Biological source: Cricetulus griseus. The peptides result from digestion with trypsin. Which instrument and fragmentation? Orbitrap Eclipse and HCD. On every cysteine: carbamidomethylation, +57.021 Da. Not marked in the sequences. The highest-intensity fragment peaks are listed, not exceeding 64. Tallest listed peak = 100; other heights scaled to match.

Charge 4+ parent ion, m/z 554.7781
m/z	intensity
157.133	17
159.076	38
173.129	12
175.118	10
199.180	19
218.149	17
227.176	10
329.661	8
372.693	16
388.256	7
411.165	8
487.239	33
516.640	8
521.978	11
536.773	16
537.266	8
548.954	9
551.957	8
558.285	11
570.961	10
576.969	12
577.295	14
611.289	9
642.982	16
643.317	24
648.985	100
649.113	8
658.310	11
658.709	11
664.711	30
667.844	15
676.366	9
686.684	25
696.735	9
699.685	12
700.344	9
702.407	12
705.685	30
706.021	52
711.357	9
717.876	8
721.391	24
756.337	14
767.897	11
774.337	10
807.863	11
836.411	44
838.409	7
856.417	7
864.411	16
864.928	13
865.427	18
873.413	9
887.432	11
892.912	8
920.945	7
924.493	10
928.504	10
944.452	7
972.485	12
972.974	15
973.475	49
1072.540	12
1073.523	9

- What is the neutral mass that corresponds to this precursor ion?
  Multiplying (m/z − 1.00728) by 4 gives a neutral mass of 2215.083 Da.

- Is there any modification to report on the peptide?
  No, nothing to report.

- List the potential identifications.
  TGISEGHTVYVVHDGFEGLAK
Confidence in the match: 99%

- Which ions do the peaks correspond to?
  218.149,y2
388.256,y4
721.391,y7
836.411,y8
973.475,y9
487.239,y9^2+
1072.540,y10
536.773,y10^2+
667.844,y12^2+
767.897,y14^2+
864.928,y16^2+
576.969,y16^3+
972.974,y18^2+
648.985,y18^3+
686.684,y19^3+
705.685,y20^3+
159.076,b2
577.295,y11-H2O^2+
856.417,y16-NH3^2+
920.945,y17-NH3^2+
864.411,b9-H2O
411.165,int(SEGH)
706.021,y20^3+ isotope
865.427,y16^2+ isotope

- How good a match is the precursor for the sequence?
  The computed m/z is 554.7800; the error is therefore -3.4 ppm.

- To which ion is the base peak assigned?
  m/z 648.985 = y18^3+; the last 18 residues (SEGHTVYVVHDGFEGLAK), charge 3+.

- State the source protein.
  ATP-dependent 6-phosphofructokinase (Pfkl, A0A8C2M7T8), residues 424 to 444 (not unique: other genes encoding it, 1).